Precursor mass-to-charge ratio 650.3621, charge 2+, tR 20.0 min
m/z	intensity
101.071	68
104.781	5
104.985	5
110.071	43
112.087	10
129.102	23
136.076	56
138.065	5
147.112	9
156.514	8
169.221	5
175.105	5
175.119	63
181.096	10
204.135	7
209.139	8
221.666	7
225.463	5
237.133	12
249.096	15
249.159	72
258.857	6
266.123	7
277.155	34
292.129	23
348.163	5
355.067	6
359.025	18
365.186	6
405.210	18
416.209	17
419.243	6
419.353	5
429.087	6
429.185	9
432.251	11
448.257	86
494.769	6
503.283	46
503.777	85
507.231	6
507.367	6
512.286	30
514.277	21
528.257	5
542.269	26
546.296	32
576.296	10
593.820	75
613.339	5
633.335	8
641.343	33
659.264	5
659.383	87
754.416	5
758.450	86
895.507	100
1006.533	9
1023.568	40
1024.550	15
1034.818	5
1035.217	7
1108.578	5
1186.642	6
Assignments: imm Q 101.071; imm H 110.071; imm R-NH3 112.087; imm Y 136.076; y1 175.119; int HV-CO 209.139; int HV 237.133; a2 249.159; int QH 266.123; b2 277.155; int YQ 292.129; b3 405.210; int YQH 429.185; y3 432.251; y7²⁺ 448.257; y8-H2O²⁺ 503.283; y8-NH3²⁺ 503.777; y8²⁺ 512.286; a4 514.277; int YQHV 528.257; b4 542.269; y4 546.296; y9²⁺ 593.820; b5 641.343; y5 659.383; b6 754.416; y6 758.450; y7 895.507; y8-NH3 1006.533; y8 1023.568; b9-NH3 1108.578; y9 1186.642
Shortlist:
- IYQHVINKER | near certain, 99%
Chemical formula: C58H94N18O16; Share of listed intensity explained: 82%; Bond coverage: 8 of 9; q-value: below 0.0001; Protein's organism: Homo sapiens; Measured neutral mass: 1298.710 Da

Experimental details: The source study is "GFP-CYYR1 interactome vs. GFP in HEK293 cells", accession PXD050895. Species sampled: Homo sapiens. Sample details: strain: HEK293; material: cell lysate; extract: GFP-Trap affinity pull-down. Proteolytic enzyme: trypsin. For these measurements the instrument was Q Exactive HF-X and fragmentation was done by HCD.